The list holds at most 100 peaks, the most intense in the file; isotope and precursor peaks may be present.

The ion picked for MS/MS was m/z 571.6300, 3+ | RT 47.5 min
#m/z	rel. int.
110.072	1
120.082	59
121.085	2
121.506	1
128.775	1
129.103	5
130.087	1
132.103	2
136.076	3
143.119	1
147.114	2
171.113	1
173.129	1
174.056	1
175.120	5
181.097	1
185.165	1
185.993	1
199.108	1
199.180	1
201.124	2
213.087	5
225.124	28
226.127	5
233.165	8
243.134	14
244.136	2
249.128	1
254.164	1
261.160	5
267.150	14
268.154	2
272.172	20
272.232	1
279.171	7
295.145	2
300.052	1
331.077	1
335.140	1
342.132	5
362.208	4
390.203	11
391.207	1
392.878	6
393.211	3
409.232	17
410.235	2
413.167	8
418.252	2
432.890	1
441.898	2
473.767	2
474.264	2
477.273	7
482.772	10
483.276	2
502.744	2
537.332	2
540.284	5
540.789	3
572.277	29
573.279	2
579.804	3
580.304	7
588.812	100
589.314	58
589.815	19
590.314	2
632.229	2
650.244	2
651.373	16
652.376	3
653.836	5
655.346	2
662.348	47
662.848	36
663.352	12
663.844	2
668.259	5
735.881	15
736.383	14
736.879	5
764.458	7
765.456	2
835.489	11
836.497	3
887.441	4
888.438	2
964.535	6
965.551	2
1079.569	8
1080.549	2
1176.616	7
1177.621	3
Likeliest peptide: [+42.0106]-SLFFPDEAINKHPR - 99%
Modifications: acetylation on the N-terminus; Precursor error: -0.0 ppm; Intensity explained: 85%; Source protein: Glutamate--cysteine ligase catalytic subunit (GCLC, P48506); Residues: 172-185; Protein's organism: Homo sapiens
Assigned peaks: 175.120 [y1], 272.172 [y2], 409.232 [y3], 537.332 [y4], 651.373 [y5], 764.458 [y6], 835.489 [y7], 418.252 [y7^2+], 964.535 [y8], 482.772 [y8^2+], 1079.569 [y9], 540.284 [y9^2+], 1176.616 [y10], 588.812 [y10^2+], 662.348 [y11^2+], 441.898 [y11^3+], 735.881 [y12^2+], 243.134 [b2], 390.203 [b3], 254.164 [y2-18], 473.767 [y8-18^2+], 579.804 [y10-18^2+], 580.304 [y10-17^2+], 653.836 [y11-17^2+], 225.124 [b2-18], 362.208 [a3], 213.087 [internal PD], 233.165 [internal LF-28], 261.160 [internal LF], 267.150 [internal FF-28], 295.145 [internal FF], 342.132 [internal PDE], 413.167 [internal PDEA], 110.072 [immonium H], 120.082 [immonium F], 121.085 [immonium F M+1], 226.127 [b2-18 M+1], 244.136 [b2 M+1], 268.154 [internal FF-28 M+1], 391.207 [b3 M+1], 410.235 [y3 M+1], 474.264 [y8-18^2+ M+1], 483.276 [y8^2+ M+1], 540.789 [y9^2+ M+1], 589.314 [y10^2+ M+1], 589.815 [y10^2+ M+2], 590.314 [y10^2+ M+3], 652.376 [y5 M+1], 662.848 [y11^2+ M+1], 663.352 [y11^2+ M+2], 736.383 [y12^2+ M+1], 736.879 [y12^2+ M+2], 765.456 [y6 M+1], 836.497 [y7 M+1], 1177.621 [y10 M+1]

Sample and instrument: Origin (species): Homo sapiens. Protein cleavage by trypsin. Fragmentation used: HCD.